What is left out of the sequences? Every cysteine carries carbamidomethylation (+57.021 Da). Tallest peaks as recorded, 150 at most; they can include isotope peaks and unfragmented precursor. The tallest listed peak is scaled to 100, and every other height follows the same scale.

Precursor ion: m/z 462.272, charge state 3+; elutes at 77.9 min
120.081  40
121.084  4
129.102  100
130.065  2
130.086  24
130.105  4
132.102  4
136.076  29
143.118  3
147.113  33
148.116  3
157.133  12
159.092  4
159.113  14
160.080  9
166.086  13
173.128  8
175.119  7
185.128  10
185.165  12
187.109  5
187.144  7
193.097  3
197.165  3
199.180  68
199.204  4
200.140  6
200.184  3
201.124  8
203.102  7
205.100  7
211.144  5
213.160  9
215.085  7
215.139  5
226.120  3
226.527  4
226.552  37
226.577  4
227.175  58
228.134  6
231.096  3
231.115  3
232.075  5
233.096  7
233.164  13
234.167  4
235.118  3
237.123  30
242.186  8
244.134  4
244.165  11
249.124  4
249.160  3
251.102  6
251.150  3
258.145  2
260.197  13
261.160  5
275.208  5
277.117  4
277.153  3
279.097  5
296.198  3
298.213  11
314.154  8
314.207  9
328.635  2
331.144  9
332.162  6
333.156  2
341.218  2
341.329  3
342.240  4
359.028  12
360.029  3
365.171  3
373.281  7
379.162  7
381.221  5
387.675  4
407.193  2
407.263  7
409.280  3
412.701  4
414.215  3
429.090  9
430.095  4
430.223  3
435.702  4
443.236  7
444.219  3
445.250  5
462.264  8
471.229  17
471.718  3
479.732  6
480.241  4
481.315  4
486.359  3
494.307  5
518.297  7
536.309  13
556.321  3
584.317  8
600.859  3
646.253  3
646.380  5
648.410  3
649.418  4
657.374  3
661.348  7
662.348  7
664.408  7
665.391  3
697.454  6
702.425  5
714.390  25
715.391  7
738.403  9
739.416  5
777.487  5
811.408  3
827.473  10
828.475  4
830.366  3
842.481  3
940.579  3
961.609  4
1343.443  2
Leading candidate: MTVLLIGYLHPK
ID confidence: 99%
Modified residues: none
Chemical formula: C66H109N15O15S
Calculated monoisotopic mass: 1383.7948 Da
Explained intensity: 27%
Bond coverage: 10 of 11
From protein: Glycosyl transferase group 1 (Ferpe_1110, H9UCG9)
Location: 1-12
Organism: Fervidobacterium pennivorans
Precursor neutral mass: 1383.794 Da
Order not shown by the fragments: M1-T2
Peak identities: y1-H2O (129.10) | y1-NH3 (130.09) | y1-H2O 13C (130.11) | imm(Y) (136.08) | y1 (147.11) | y1 13C (148.12) | a2 (205.10) | b2-H2O (215.09) | b2 (233.10) | y2 (244.17) | b3-H2O (314.15) | b3 (332.16) | y3 (381.22) | b4 (445.25) | y4 (494.31) | y5 (657.37) | y6 (714.39) | y6 13C (715.39) | y7 (827.47) | y7 13C (828.48)

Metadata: The sample was taken from Fervidobacterium pennivorans DSM 9078. Sample details: strain: DSM 9078; genome: CP003260. The sample was digested using trypsin. Mass spectrometer used: Orbitrap Exploris 480.